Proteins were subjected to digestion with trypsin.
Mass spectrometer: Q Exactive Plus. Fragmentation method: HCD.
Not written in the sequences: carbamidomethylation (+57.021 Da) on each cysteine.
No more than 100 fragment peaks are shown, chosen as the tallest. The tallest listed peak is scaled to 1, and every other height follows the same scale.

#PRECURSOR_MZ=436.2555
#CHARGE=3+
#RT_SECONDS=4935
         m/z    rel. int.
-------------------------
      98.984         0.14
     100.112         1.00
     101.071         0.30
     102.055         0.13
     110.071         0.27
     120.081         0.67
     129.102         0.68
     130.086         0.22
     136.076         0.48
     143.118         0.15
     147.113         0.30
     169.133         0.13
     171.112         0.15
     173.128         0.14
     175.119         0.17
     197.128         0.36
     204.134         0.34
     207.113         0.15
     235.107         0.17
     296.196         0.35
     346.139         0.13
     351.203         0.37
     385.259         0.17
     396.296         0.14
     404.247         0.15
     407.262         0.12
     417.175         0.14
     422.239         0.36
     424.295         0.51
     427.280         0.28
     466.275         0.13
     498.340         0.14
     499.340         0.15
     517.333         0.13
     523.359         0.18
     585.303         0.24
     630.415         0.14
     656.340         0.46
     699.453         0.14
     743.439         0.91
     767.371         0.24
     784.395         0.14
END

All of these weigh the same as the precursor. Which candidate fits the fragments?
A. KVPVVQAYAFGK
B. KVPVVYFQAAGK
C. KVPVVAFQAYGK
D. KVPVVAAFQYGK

(A)

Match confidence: confident
Matched peaks:
immonium Q	101.07
immonium F	120.08
y1-H2O	129.10
y1-NH3	130.09
immonium Y	136.08
y1	147.11
y2	204.13
int(VPV)	296.20
y3	351.20
a4	396.30
b4-NH3	407.26
y4	422.24
b4	424.30
b5	523.36
y5	585.30
y6	656.34
y7-NH3	767.37
y7	784.40